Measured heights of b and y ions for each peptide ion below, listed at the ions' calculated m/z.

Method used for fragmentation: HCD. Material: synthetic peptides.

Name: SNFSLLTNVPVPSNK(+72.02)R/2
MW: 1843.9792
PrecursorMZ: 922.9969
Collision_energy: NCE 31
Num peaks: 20
175.12 16 y1
202.08 18 b2
349.15 10 b3
375.24 3 y2
436.18 4 b4
489.28 4 y3
549.27 6 b5
592.33 2 y10(2+)
662.35 2 b6
673.36 39 y5
772.43 3 y6
869.48 100 y7
877.44 8 b8
968.55 8 y8
976.51 8 b9
1082.60 10 y9
1183.64 31 y10
1409.81 2 y12
1496.84 6 y13
1670.87 1 b15

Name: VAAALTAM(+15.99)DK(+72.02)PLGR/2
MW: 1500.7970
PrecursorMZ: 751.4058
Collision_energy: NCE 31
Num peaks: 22
171.11 34 b2
175.12 75 y1
232.14 38 y2
242.15 100 b3
313.19 66 b4
345.22 2 y3
426.27 11 b5
442.28 61 y4
488.25 24 y8(2+)
598.36 6 b7
642.39 31 y5
664.35 5 b13(2+)
666.35 21 y12(2+)
701.87 11 y13(2+)
757.42 22 y6
904.46 50 y7
975.49 40 y8
1076.54 58 y9
1157.59 9 b11
1189.62 39 y10
1260.66 22 y11
1331.70 8 y12

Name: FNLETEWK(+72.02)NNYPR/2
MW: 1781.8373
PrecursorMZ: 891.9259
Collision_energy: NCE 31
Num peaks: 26
175.12 16 y1
262.12 100 b2
272.17 51 y2
375.20 18 b3
432.22 1 y6(2+)
435.24 17 y3
504.25 5 b4
525.26 4 y7(2+)
549.28 12 y4
605.29 1 b5
663.32 36 y5
734.34 1 b6
756.34 1 b11(2+)
761.37 3 y11(2+)
804.87 1 b12(2+)
818.39 1 y12(2+)
863.44 36 y6
920.41 2 b7
1049.52 35 y7
1120.53 1 b8
1178.56 23 y8
1234.57 1 b9
1279.61 44 y9
1408.65 19 y10
1521.73 9 y11
1635.78 1 y12

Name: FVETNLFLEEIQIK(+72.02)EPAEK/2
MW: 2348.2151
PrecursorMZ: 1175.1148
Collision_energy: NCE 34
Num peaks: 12
147.11 31 y1
247.14 25 b2
276.16 19 y2
444.25 100 y4
564.32 14 y9(2+)
573.29 25 y5
704.36 16 b6
773.40 32 y6
886.49 19 y7
1014.55 26 y8
1385.72 22 y11
1498.80 20 y12

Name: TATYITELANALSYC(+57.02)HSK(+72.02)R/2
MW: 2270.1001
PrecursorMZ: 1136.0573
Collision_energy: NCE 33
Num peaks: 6
173.09 39 b2
175.12 100 y1
274.14 55 b3
437.20 33 b4
462.27 36 y3
599.33 28 y4

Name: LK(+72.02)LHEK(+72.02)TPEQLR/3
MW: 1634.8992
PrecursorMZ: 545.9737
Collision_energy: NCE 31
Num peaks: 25
175.12 12 y1
288.20 4 y2
314.21 9 b2
321.68 24 y5(2+)
372.21 1 y6(2+)
416.26 11 y3
427.29 2 b3
447.26 6 b6(2+)
472.26 1 y7(2+)
497.78 3 b7(2+)
536.79 3 y8(2+)
545.30 100 y4
564.35 5 b4
605.31 14 y9(2+)
642.36 45 y5
661.86 6 y10(2+)
693.39 4 b5
743.40 10 y6
761.91 20 y11(2+)
893.51 3 b6
943.52 5 y7
994.56 3 b7
1072.56 6 y8
1209.62 1 y9
1220.65 1 b9

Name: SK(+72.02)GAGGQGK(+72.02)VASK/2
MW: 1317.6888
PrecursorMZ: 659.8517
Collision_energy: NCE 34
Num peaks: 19
147.11 8 y1
234.14 11 y2
288.16 36 b2
305.18 18 y3
345.18 39 b3
404.25 16 y4
416.21 6 b4
473.24 1 b5
604.37 4 y5
616.34 3 y12(2+)
658.32 1 b7
661.39 17 y6
789.45 4 y7
846.47 13 y8
903.49 37 y9
915.45 1 b9
974.53 19 y10
1014.52 4 b10
1031.55 100 y11